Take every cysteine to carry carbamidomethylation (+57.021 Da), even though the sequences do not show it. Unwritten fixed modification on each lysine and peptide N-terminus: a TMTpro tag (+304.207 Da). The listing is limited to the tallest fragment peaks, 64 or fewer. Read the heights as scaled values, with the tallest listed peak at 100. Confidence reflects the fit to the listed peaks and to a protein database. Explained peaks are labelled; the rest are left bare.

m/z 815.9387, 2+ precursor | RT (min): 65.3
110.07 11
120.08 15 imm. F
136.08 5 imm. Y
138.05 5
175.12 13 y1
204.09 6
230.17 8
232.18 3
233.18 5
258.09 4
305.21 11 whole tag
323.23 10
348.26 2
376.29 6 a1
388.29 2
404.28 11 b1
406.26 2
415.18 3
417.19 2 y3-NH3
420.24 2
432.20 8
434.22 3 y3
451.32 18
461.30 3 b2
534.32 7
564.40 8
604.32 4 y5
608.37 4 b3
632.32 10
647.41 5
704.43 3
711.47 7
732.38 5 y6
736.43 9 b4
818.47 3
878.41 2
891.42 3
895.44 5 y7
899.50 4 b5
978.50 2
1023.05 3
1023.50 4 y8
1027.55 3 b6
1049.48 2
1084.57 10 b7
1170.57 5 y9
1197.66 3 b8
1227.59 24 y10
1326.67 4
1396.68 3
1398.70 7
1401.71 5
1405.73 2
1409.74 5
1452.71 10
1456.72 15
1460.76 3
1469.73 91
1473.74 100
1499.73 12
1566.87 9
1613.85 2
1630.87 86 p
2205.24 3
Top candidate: VGFQYQGIMQR - 0.99
Elemental formula: C67[13C]7H116N18[15N]2O19S | Intensity explained: 36% | Bond coverage: 9 of 10 | Protein match: YLP motif-containing protein 1 (Ylpm1, P0CB49) | Position in protein: 356-366 | Taxon: Rattus norvegicus | Measured neutral mass: 1629.863 Da | Residues whose order the peaks leave open: M9-Q10

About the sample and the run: Sample organism: Rattus norvegicus. The digestion used trypsin. Measured on Q Exactive HF.